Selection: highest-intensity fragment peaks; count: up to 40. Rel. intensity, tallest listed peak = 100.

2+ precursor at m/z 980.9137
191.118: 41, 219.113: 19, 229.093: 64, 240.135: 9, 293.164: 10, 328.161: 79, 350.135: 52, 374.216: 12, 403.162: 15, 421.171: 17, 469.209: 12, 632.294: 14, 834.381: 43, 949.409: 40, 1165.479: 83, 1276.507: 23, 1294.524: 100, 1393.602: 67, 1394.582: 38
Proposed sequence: AFSDFVESEDMAEEQAR [very high]
PTMs: none | Mass error: -1.4 ppm | Matched intensity: 71% | Cleavages seen: 9 of 16 | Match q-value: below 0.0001 | Protein match: Nucleoid-associated protein PA3849 (PA3849, Q9HXF7) | Residues: 206-222 | Taxon: Pseudomonas aeruginosa | Measured neutral mass: 1959.813 Da
Peak identities:
191.118: 41 [a2], 219.113: 19 [b2], 229.093: 64 [?], 240.135: 9 [?], 293.164: 10 [?], 328.161: 79 [?], 350.135: 52 [int FSD], 374.216: 12 [y3], 403.162: 15 [b4-H2O], 421.171: 17 [b4], 469.209: 12 [?], 632.294: 14 [y5], 834.381: 43 [y7], 949.409: 40 [y8], 1165.479: 83 [y10], 1276.507: 23 [y11-H2O], 1294.524: 100 [y11], 1393.602: 67 [y12], 1394.582: 38 [?]

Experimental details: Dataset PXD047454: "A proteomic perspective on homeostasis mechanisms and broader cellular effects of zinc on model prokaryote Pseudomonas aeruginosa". The sample was obtained from Pseudomonas aeruginosa PAO1. Conditions of this sample: material: cells; medium: M9 minimal medium; time: 16 h (mid-log phase). Digestion of the proteins employed trypsin. Analysis was carried out on Q Exactive.